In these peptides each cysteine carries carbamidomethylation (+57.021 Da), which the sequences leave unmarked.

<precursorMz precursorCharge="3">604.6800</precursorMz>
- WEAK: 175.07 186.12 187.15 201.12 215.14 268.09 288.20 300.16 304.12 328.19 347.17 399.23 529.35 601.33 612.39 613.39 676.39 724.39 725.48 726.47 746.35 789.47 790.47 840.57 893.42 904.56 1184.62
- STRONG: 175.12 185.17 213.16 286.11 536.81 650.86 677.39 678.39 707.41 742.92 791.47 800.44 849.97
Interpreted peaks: {"175.12": "y1", "185.17": "a2", "213.16": "b2", "300.16": "internal DAI", "328.19": "b3", "399.23": "b4", "536.81": "y9++", "601.33": "y10++", "650.86": "y11++", "707.41": "y12++", "724.39": "y6-NH3", "742.92": "y13++", "800.44": "y14++", "849.97": "y15++", "1184.62": "y10-NH3"}
Proposed sequence: LVDAIVEAFLQAPNRR, probability 99%
Mods: none
Error: +7.1 ppm
Cleavages seen: 8 of 15
Residues whose order the peaks leave open: A8-R15

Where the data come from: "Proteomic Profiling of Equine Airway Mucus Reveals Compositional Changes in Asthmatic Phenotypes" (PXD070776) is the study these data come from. Taxon: Equus caballus. Conditions of this sample: material: airway mucus from bronchoalveolar lavage fluid; extract: Alcian Blue precipitated mucus pellet, FASP tryptic digest. Proteolysis: trypsin. Instrument = Q Exactive HF; fragmentation = HCD.